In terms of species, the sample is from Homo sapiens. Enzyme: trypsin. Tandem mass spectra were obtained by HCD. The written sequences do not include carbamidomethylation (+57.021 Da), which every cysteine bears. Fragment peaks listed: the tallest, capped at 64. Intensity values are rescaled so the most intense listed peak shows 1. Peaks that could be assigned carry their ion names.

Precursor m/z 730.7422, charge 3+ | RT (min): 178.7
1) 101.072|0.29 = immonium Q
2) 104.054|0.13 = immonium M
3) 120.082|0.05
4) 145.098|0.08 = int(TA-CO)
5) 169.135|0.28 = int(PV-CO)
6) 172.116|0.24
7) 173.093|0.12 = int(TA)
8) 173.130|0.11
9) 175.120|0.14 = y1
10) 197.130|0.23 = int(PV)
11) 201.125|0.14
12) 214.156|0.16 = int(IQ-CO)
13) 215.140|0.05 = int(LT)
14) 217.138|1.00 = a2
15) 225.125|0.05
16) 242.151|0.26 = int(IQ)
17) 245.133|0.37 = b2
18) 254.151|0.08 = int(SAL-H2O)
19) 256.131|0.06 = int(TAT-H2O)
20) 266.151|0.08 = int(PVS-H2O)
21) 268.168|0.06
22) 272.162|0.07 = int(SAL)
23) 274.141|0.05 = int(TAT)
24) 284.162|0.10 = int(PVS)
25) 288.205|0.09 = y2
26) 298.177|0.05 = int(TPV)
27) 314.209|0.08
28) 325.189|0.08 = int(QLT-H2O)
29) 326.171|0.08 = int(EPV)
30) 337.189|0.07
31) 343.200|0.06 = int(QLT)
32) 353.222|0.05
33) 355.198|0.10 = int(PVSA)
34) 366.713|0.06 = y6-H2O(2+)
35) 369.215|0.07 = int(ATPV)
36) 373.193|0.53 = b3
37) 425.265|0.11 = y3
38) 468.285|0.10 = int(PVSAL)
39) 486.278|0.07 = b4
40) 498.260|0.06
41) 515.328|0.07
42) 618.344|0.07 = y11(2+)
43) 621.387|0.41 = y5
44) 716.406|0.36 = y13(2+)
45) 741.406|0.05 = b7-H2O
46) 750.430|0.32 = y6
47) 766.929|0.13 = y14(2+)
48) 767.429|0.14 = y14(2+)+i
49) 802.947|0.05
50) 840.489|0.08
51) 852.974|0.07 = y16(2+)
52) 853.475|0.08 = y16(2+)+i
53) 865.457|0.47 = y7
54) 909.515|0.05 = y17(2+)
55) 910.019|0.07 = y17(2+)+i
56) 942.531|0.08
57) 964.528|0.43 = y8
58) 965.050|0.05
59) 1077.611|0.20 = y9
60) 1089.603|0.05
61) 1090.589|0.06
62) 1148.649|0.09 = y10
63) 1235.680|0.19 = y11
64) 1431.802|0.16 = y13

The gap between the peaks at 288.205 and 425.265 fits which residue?
Observed difference: 137.060. Matching residue: histidine (H). Residue mass: 137.059.

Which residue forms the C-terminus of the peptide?
Arginine, i.e. R.

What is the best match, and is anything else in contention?
MIQLTATPVSALVDEPVHIR (0.99)

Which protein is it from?
Bile acid-CoA:amino acid N-acyltransferase (BAAT, Q14032), residues 1 to 20.

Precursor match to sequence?
From the calculated m/z, 730.7366, an error of +7.7 ppm follows.

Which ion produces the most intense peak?
mz=217.138; ion=a2; description=the first 2 residues (MI), charge 1+, minus CO